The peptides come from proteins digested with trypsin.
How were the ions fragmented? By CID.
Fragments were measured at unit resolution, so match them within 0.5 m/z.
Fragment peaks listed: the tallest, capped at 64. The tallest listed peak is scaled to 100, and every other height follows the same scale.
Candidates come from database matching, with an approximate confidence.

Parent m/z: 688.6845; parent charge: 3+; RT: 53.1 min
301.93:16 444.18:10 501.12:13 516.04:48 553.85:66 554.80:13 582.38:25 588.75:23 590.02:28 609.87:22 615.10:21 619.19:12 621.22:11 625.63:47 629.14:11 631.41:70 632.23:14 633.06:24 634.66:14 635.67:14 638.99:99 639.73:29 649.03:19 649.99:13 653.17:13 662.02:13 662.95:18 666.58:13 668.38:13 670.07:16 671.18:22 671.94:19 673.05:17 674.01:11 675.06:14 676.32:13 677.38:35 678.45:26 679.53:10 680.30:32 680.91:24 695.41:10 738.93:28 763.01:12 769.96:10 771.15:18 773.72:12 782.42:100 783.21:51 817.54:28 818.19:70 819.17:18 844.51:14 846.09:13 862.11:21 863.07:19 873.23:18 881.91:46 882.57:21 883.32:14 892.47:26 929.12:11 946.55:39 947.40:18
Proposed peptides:
1. TAEQASSLGIPLSGLDDHPR | 90%
Molecular formula: C87H142N26O32; Monoisotopic mass: 2063.0283 Da; Error: +1.6 ppm; Intensity explained: 17%; Bond coverage: 4 of 19; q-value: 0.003; Precursor neutral mass: 2063.032 Da
Peaks accounted for:
301.93 16 none
444.18 10 none
501.12 13 none
516.04 48 none
553.85 66 y10++
554.80 13 none
582.38 25 none
588.75 23 b6+ or y17+++
590.02 28 none
609.87 22 none
615.10 21 none
619.19 12 none
621.22 11 none
625.63 47 none
629.14 11 none
631.41 70 none
632.23 14 none
633.06 24 none
634.66 14 none
635.67 14 none
638.99 99 y12++
639.73 29 none
649.03 19 none
649.99 13 none
653.17 13 none
662.02 13 none
662.95 18 none
666.58 13 none
668.38 13 none
670.07 16 none
671.18 22 none
671.94 19 none
673.05 17 none
674.01 11 none
675.06 14 none
676.32 13 none
677.38 35 none
678.45 26 none
679.53 10 none
680.30 32 none
680.91 24 none
695.41 10 none
738.93 28 none
763.01 12 none
769.96 10 none
771.15 18 b16++
773.72 12 none
782.42 100 none
783.21 51 none
817.54 28 none
818.19 70 y16++
819.17 18 none
844.51 14 none
846.09 13 none
862.11 21 none
863.07 19 none
873.23 18 none
881.91 46 none
882.57 21 none
883.32 14 none
892.47 26 none
929.12 11 none
946.55 39 none
947.40 18 none